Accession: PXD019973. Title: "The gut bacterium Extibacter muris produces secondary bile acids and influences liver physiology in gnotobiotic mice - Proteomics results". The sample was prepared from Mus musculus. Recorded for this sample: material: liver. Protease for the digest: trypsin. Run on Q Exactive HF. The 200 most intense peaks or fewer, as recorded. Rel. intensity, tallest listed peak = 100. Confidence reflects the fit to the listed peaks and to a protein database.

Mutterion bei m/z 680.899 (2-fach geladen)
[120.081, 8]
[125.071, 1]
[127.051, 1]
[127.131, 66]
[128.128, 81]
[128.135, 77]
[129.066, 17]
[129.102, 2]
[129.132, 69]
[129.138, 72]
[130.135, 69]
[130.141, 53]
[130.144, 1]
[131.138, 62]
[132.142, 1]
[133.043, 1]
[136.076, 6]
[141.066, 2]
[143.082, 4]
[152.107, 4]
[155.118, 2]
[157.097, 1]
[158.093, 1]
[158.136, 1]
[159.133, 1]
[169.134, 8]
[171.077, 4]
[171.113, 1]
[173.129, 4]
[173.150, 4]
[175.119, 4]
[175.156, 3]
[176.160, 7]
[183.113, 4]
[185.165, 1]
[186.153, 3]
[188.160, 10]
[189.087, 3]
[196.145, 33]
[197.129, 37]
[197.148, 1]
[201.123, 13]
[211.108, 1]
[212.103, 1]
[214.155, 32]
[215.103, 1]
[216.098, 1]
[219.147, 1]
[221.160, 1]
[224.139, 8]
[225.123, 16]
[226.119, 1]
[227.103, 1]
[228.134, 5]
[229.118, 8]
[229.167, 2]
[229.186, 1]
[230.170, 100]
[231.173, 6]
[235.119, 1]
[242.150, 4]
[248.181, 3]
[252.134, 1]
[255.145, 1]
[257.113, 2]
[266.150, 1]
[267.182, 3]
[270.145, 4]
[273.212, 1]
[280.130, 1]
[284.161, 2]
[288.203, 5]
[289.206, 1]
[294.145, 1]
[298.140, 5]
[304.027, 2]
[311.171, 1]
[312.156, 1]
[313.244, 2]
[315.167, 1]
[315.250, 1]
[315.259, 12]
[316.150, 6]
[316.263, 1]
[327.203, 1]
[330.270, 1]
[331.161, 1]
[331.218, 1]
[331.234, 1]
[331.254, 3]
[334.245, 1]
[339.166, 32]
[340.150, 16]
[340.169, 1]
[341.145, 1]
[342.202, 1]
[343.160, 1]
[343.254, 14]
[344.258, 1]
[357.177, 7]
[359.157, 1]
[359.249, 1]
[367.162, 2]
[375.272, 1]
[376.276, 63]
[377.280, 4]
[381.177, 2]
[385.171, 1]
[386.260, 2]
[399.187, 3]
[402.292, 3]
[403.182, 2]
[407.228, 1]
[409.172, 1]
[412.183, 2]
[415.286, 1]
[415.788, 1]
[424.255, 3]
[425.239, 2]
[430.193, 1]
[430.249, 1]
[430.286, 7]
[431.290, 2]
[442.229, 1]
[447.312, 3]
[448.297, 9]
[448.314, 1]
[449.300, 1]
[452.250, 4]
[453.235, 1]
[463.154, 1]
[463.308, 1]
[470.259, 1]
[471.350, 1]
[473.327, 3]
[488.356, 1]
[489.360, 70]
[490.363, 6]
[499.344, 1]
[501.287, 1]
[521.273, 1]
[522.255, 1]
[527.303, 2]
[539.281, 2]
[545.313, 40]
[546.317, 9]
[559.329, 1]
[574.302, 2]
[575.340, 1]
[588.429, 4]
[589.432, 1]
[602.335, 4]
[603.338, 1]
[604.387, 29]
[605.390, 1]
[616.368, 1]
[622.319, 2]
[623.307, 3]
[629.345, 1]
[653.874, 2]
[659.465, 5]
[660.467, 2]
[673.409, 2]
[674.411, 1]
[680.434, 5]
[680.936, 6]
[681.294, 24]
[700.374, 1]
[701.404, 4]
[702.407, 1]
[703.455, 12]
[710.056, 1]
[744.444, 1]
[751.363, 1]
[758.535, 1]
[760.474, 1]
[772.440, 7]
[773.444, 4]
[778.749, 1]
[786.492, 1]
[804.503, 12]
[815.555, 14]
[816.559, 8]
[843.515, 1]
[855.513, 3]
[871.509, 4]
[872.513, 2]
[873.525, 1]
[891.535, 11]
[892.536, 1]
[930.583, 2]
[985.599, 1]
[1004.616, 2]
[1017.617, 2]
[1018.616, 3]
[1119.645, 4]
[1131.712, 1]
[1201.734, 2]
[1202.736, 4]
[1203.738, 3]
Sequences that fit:
#1 QIDLSTVDLK[TMT6plex] (0.99)
PTMs: a TMT 6/10/11-plex tag on K10
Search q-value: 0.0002
From protein: Mesencephalic astrocyte-derived neurotrophic factor (Manf, Q9CXI5)
Observed mass: 1359.783 Da
Residues whose order the peaks leave open: Q1-I2
Peaks accounted for: 127.13 reporter ion, 128.13 reporter ion, 128.14 reporter ion, 129.13 reporter ion, 129.14 reporter ion, 130.14 reporter ion, 130.14 reporter ion, 130.14 reporter ion, 131.14 reporter ion, 132.14 reporter ion M+1, 214.16 a(2), 224.14 b(2)-H2O, 225.12 b(2)-NH3, 230.17 whole tag, 231.17 whole tag M+1, 242.15 b(2), 298.14 int(DLS-H2O), 316.15 int(DLS), 339.17 b(3)-H2O, 340.15 b(3)-NH3, 340.17 b(3)-H2O M+1, 342.20 int(IDL), 357.18 b(3), 359.25 y(1)-NH3, 376.28 y(1), 377.28 y(1) M+1, 403.18 int(STVD), 452.25 b(4)-H2O, 453.24 b(4)-NH3, 470.26 b(4), 471.35 y(2)-H2O, 489.36 y(2), 490.36 y(2) M+1, 539.28 b(5)-H2O, 604.39 y(3), 605.39 y(3) M+1, 703.46 y(4), 786.49 y(5)-H2O, 804.50 y(5), 891.54 y(6), 892.54 y(6) M+1, 1004.62 y(7), 1119.65 y(8)